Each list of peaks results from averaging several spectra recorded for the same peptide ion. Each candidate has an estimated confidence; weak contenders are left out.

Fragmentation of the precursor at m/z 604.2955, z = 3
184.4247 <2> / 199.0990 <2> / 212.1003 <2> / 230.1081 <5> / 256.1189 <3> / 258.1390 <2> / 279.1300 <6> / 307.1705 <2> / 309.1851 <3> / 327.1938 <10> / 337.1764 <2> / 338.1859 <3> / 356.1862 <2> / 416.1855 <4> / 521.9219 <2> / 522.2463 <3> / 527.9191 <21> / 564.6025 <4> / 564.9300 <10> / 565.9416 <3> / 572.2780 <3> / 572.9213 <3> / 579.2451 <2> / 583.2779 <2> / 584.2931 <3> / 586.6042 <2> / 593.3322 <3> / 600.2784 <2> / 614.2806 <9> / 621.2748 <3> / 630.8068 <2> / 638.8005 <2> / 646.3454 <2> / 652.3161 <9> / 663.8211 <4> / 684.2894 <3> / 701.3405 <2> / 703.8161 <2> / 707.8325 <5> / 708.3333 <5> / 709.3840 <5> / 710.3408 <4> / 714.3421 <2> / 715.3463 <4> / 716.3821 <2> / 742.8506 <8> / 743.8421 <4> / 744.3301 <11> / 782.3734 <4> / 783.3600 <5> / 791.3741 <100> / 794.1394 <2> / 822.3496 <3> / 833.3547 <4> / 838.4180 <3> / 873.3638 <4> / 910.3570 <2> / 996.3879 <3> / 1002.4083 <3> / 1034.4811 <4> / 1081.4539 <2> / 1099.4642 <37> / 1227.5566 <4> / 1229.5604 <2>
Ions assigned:
y14++ 791.3741
y9 1099.4642
y14+++ 527.9191
y6 744.3301
y10++ 614.2806
y13++ 742.8506
y2 279.1300
b2 230.1081
y10 1227.5566
y7 873.3638
y14-H2O++ 782.3734
y11++ 663.8211
y3 416.1855
y4 572.2780
PEEGDR internal 684.2894
y8 1002.4083
b6 584.2931
y12++ 714.3421
b2-H2O 212.1003
GTV internal 258.1390
y9-H2O 1081.4539
First choice: TQPGTVKPEEGDRHPY
Certainty: secure, 99%
Alternatives: -
Modified residues: none
Calculated monoisotopic mass: 1809.8646 Da
Matched intensity: 62%
Stretches of unproven order: T1-Q2, G11-D12, P15-Y16

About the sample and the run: Organism of origin: Zea mays. The data were collected using CID fragmentation.